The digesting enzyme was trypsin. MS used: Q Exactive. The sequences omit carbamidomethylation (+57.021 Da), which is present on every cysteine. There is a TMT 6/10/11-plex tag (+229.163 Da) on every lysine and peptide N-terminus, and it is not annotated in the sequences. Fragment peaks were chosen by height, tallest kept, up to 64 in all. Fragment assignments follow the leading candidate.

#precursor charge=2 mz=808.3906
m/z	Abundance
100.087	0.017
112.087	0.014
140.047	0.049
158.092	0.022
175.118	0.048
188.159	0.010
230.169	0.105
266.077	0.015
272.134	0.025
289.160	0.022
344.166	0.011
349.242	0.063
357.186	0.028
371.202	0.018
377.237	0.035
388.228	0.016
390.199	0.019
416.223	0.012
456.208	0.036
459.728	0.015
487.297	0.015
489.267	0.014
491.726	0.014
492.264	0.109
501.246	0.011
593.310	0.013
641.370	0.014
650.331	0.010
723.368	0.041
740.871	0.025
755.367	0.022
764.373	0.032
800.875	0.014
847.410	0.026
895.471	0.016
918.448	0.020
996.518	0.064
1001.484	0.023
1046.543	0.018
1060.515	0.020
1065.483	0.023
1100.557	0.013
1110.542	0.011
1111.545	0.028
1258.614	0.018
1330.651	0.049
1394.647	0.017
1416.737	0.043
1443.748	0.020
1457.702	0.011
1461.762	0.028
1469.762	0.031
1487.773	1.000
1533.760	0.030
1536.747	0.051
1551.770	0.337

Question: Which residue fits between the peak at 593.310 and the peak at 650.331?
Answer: Gap of 57.021 observed, consistent with residue mass 57.021 for glycine (G).

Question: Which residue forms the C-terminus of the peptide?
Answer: Arginine, i.e. R.

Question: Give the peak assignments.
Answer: imm(R-17) (112.087) | y1-17 (158.092) | y1 (175.118) | intact tag (230.169) | y3-17 (272.134) | y3 (289.160) | a1 (349.242) | y4-17 (371.202) | b1 (377.237) | y4 (388.228) | y5 (487.297) | b2 (492.264) | b3 (593.310) | y7-64 (641.370) | b4 (650.331) | b5 (764.373) | b6-64 (847.410) | b7-64 (918.448) | y11-64 (1060.515) | b8-64 (1065.483)

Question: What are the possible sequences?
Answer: FDTGNM[Oxidation]AM[Oxidation]VVGGR
Confidence in the match: high
Next best: -

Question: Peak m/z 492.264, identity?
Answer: The peak at m/z 492.264 comes from b2, that is, the first 2 residues (FD), charge 1+.

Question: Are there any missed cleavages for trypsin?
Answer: No, none.

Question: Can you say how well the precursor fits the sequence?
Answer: Error -1.9 ppm vs. calculated m/z 808.3921.